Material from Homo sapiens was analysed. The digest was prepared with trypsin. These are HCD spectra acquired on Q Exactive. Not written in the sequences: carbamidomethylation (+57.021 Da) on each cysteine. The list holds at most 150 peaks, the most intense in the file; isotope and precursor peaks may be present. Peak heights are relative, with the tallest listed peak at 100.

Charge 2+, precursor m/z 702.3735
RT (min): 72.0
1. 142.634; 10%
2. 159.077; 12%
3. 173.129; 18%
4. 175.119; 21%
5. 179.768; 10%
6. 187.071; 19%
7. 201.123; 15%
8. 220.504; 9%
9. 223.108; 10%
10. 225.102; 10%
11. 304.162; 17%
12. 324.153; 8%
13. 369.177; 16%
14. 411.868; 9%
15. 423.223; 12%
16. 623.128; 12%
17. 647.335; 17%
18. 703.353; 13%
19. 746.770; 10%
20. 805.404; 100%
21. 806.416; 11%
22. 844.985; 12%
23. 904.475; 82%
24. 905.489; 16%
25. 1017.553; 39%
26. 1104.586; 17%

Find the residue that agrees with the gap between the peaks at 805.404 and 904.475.
Measured gap 99.071 versus residue mass 99.068: a match to valine (V).

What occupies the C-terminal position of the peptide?
Arginine (R)

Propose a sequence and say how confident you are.
GELSLVSATLEER (0.99)

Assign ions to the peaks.
- 159.077: a2
- 173.129: internal-LS-CO
- 175.119: y1
- 187.071: b2
- 201.123: internal-LS
- 304.162: y2
- 369.177: b4-H2O
- 647.335: y5
- 805.404: y7
- 904.475: y8
- 1017.553: y9
- 1104.586: y10

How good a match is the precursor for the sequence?
+1.5 ppm, based on a calculated m/z of 702.3725.

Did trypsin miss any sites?
No missed cleavages.

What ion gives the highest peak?
Peak at m/z 805.404, assigned y7: the last 7 residues (SATLEER), charge 1+.